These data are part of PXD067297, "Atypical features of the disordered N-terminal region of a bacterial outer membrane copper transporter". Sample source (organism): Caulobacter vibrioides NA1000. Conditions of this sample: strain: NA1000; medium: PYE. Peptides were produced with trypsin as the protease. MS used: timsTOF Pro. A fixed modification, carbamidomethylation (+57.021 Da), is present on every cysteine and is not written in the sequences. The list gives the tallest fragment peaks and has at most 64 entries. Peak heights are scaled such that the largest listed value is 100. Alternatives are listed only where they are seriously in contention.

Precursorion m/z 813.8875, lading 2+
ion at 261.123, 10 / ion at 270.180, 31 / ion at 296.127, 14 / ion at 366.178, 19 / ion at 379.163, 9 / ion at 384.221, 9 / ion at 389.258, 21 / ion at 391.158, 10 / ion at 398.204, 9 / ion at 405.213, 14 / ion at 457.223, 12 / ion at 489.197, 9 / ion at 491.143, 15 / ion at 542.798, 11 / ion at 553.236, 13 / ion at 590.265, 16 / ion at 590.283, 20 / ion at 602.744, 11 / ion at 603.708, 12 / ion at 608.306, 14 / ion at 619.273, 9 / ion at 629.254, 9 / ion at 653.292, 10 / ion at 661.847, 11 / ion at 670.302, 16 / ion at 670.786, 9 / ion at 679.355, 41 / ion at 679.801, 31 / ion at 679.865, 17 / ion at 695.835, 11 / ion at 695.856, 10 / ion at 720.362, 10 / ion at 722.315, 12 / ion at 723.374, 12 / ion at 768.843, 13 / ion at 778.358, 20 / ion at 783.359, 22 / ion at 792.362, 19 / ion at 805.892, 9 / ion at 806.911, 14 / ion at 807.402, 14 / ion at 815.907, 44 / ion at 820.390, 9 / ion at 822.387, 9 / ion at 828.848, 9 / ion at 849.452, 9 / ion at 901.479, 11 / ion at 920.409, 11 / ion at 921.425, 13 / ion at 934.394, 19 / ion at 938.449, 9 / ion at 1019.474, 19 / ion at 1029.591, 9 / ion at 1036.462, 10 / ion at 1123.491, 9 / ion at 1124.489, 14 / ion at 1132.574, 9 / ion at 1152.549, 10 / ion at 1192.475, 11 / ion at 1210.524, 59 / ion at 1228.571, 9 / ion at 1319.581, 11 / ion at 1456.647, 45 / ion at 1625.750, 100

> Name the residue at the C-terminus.
Lysine, i.e. K.

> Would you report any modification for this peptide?
No modification to report.

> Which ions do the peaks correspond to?
590.283 y6 | 820.390 y8 | 921.425 y9 | 1036.462 y10 | 1123.491 y11 | 1210.524 y12 | 1456.647 y14 | 270.180 b3 | 807.402 b8 | 553.236 y11-H2O²⁺ | 670.302 y13-H2O²⁺ | 670.786 y13-NH3²⁺ | 1019.474 b10-H2O | 405.213 int AVFS

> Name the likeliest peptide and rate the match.
VAVFSSDTVMDAEGAK (99%)

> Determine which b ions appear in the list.
b3 and b8.